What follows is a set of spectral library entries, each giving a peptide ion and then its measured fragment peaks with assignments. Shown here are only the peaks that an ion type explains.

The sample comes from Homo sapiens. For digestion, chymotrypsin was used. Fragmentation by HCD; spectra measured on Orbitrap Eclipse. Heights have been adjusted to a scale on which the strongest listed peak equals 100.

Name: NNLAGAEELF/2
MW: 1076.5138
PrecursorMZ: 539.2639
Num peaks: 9
120.080 82 immonium F
166.086 100 y1
229.093 14 b2
279.170 16 y2
313.187 6 internal-LAGA
342.177 19 b3
387.149 6 internal-GAEE
413.214 9 b4
799.352 8 b8
Match probability: 99%

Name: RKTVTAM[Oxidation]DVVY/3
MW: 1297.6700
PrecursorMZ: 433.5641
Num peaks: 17
136.075 80 immonium Y
182.081 84 y1
281.151 9 y2
334.106 7 internal-AM[Oxidation]D
402.725 9 b7(2+)
451.230 9 b8-H2O(2+)
457.326 8 a4
460.237 100 b8(2+)
485.322 8 b4
509.769 9 b9(2+)
568.357 5 b5-H2O
586.368 8 b5
657.401 12 b6
804.436 13 b7
855.467 21 b8-CH4SO
919.468 38 b8
1018.532 11 b9
Match probability: 99%

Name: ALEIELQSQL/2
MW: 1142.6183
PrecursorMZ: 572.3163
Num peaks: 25
132.102 21 y1
157.134 100 a2
185.128 51 b2
198.087 9 internal-QS-H2O
216.098 48 internal-QS
242.150 42 y2-H2O
243.134 64 y2-NH3
260.161 15 y2
314.171 71 b3
329.182 9 y3-H2O
330.166 29 y3-NH3
347.193 14 y3
353.182 13 internal-ELQ-H2O
354.167 12 internal-EIE-H2O
356.219 12 internal-LEI
371.192 14 internal-ELQ
372.177 20 internal-EIE
427.255 25 b4
457.241 20 y4-H2O
475.252 9 y4
485.263 14 internal-LEIE
538.288 13 b5-H2O
556.298 47 b5
570.320 9 y5-H2O
669.380 21 b6
Match probability: 99%